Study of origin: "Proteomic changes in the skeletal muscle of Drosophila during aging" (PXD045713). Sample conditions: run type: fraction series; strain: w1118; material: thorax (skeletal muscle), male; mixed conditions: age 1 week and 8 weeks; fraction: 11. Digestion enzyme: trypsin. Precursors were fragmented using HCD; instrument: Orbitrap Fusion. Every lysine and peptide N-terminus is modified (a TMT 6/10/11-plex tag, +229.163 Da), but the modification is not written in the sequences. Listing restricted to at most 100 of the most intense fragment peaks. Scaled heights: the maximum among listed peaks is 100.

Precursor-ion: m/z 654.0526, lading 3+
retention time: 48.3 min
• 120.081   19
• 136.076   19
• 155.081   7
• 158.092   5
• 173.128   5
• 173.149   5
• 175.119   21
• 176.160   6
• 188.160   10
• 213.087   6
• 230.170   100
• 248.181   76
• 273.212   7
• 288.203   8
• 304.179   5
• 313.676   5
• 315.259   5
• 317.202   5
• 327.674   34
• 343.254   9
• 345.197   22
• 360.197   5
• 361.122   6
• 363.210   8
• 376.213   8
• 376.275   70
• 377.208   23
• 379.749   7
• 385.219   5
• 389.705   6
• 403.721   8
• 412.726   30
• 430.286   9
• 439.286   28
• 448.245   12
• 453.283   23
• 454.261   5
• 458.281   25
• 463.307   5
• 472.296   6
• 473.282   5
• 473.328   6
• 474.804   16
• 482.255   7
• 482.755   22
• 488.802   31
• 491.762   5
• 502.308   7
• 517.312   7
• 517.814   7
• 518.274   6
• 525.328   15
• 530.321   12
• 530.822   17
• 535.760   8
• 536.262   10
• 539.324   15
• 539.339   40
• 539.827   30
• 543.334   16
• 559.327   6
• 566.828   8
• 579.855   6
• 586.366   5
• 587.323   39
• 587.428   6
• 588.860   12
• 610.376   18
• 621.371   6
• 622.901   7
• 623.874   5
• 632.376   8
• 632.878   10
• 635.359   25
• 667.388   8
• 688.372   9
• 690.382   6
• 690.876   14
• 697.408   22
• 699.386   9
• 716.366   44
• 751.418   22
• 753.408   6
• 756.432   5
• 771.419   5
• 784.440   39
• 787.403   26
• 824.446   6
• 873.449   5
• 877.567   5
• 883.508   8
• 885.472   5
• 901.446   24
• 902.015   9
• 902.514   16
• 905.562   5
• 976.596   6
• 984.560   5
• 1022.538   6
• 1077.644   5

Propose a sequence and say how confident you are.
KGGGFATVSSAYK [99%]

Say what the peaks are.
y1 (376.275); y2 (539.339); y3 (610.376); y4 (697.408); y5 (784.440); y6 (883.508); y7 (984.560); b1 (587.428); b4++ (379.749); b5 (905.562); b5++ (453.283); b6 (976.596); b6++ (488.802); b7 (1077.644); b7++ (539.324); b8++ (588.860); b9++ (632.376); b7-H2O++ (530.321); b8-H2O++ (579.855); a5 (877.567); imm. F (120.081); imm. Y (136.076); whole tag (230.170); b9++ isotope (632.878)